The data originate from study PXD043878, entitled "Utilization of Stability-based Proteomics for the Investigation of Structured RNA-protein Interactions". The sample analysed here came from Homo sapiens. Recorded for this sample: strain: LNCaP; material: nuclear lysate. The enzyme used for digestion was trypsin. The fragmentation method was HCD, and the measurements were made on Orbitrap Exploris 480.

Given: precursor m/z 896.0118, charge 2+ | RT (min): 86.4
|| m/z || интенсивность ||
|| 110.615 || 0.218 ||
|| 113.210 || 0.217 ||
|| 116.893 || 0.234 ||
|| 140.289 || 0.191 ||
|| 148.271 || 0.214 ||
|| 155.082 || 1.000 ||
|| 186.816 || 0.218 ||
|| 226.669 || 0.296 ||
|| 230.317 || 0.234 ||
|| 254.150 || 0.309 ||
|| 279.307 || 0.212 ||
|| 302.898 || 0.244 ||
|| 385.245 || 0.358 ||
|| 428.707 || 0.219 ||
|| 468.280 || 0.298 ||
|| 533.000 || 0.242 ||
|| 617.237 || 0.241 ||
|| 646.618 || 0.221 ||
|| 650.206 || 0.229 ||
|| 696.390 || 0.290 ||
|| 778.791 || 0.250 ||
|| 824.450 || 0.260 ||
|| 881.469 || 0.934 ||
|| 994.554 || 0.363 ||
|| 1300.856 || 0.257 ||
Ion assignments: 385.245 y4 | 468.280 b1 | 696.390 b3 | 824.450 b4 | 881.469 b5 | 994.554 b6 | 254.150 int(VPG)
Best match: (tmtpro)-YIDQGIAELVPGVL
Estimated probability: 0.90
Close rivals: none
Monoisotopic mass: 1790.0150 Da | Backbone bonds with an ion: 6 of 13 | Protein match: RuvB-like 1 (RUVBL1, Q9Y265)